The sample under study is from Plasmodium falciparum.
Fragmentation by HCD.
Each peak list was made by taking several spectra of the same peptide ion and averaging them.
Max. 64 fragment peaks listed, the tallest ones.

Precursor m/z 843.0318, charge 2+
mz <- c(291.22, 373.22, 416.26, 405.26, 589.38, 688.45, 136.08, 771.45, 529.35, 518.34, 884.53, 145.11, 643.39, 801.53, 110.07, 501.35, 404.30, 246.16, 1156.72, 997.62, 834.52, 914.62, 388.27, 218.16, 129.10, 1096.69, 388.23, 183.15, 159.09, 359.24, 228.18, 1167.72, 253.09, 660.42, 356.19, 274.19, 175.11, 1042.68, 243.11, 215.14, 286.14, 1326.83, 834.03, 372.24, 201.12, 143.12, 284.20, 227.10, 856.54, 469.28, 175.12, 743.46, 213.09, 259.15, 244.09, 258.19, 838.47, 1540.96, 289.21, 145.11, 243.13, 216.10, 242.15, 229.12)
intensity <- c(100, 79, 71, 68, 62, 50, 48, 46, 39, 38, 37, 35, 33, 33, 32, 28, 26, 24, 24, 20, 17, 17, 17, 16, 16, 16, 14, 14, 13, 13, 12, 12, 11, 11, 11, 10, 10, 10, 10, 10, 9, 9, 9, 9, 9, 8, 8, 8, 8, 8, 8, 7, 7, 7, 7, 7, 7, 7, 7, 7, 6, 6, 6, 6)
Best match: (+144.10)-TLGINQLIVAINK(+144.10) [near certain, 99%]
Mods: an iTRAQ 4-plex tag on the N-terminus and an iTRAQ 4-plex tag on K13
Backbone bonds with an ion: 12 of 12
Marked peaks:
tag ion 145.11
a1 218.16
internal QL 242.15
internal NQ 243.11
b1 246.16
y1-NH3 274.19
internal LGI 284.20
y1 291.22
internal INQ 356.19
b2 359.24
y2-NH3 388.23
a3 388.27
y2 405.26
b3 416.26
internal INQL 469.28
a4 501.35
y3 518.34
b4 529.35
y4 589.38
b5 643.39
y5 688.45
a6 743.46
b6 771.45
y6 801.53
precursor-H2O++ 834.03
precursor-NH3++ 834.52
a7 856.54
b7 884.53
y7 914.62
b8 997.62
y8 1042.68
b9 1096.69
y9 1156.72
b10 1167.72
y11 1326.83